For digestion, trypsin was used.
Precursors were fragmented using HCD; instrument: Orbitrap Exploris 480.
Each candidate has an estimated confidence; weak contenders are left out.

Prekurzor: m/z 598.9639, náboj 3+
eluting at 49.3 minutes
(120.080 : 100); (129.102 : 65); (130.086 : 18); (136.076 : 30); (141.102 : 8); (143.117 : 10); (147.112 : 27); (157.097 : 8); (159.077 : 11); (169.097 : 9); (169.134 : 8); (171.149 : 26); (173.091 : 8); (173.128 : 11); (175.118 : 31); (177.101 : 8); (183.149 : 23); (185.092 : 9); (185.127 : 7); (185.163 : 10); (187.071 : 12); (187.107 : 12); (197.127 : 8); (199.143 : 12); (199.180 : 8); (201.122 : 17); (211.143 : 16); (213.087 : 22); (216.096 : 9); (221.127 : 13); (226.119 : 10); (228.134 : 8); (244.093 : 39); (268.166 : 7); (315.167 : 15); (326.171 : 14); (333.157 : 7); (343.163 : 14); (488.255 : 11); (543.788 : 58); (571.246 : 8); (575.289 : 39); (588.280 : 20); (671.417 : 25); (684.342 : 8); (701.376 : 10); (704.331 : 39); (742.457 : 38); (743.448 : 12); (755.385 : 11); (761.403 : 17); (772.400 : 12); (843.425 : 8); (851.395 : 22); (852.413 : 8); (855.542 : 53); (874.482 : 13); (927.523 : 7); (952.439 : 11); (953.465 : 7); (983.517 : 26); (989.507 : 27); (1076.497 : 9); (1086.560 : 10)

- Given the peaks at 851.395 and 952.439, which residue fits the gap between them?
  Gap 101.044: threonine (T), residue mass 101.048.

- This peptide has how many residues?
  Residues: 17.

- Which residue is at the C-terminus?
  Arginine, written R.

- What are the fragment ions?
  m/z 175.118: y1
m/z 488.255: y4
m/z 575.289: y5
m/z 704.331: y6
m/z 851.395: y7
m/z 952.439: y8
m/z 185.092: b2
m/z 588.280: b6
m/z 772.400: b8
m/z 843.425: b9
m/z 1076.497: y10-H2O
m/z 571.246: b6-NH3
m/z 684.342: b7-NH3
m/z 755.385: b8-NH3
m/z 157.097: a2
m/z 228.134: a3
m/z 333.157: AFN internal
m/z 120.080: imm. F

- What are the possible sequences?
  SPAFNALAATFESQNAR
Reliability: near certain
Next best: -
Probably mixed in: DAGVIAGLNVLR [z=2] - b2 187.071, b3 244.093, b4 343.163, y6 671.417, y7 742.457, y8 855.542